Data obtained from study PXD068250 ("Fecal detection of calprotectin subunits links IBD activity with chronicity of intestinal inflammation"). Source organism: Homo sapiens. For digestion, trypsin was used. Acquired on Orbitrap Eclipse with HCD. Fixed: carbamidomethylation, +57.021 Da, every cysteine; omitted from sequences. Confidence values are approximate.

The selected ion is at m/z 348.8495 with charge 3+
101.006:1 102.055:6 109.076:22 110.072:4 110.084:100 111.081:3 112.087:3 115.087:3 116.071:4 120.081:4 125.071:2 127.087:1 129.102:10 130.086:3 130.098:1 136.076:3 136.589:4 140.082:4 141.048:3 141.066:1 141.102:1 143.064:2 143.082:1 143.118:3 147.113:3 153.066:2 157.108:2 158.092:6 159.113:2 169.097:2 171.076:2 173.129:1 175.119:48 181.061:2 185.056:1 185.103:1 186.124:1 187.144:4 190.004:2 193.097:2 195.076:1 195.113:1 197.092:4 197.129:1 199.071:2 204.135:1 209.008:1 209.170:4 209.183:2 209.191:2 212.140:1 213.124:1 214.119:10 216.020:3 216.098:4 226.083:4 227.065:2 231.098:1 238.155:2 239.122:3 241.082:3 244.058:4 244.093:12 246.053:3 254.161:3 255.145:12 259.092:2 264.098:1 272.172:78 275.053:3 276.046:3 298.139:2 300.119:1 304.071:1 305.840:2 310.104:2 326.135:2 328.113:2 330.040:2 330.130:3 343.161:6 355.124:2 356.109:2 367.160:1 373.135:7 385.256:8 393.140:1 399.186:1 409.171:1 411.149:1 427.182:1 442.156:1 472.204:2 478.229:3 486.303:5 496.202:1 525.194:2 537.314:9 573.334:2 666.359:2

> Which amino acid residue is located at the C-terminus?
R, that is, arginine.

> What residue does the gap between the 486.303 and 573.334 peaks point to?
The residue matching the gap of 87.031 is serine (S), residue mass 87.032.

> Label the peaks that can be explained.
E immonium	102.06
R-NH3 immonium	112.09
y2²⁺	136.59
y1-H2O	157.11
y1-NH3	158.09
y1	175.12
a2	186.12
b2-NH3	197.09
b2	214.12
y2-H2O	254.16
y2-NH3	255.15
y2	272.17
b3-NH3	326.14
b3	343.16
int. NEE-H2O	355.12
int. NEE	373.14
y3	385.26
b4	472.20
y4	486.30
y5	573.33

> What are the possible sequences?
1. VNEESTIPR: confident, 99%

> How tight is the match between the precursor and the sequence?
Taking 348.8489 as the calculated m/z, the error equals +1.8 ppm.

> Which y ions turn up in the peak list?
y1, y2, y3, y4 and y5.

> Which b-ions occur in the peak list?
b2, b3 and b4.

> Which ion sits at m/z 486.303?
For m/z 486.303, the assignment is y4: the last 4 residues (TIPR), charge 1+.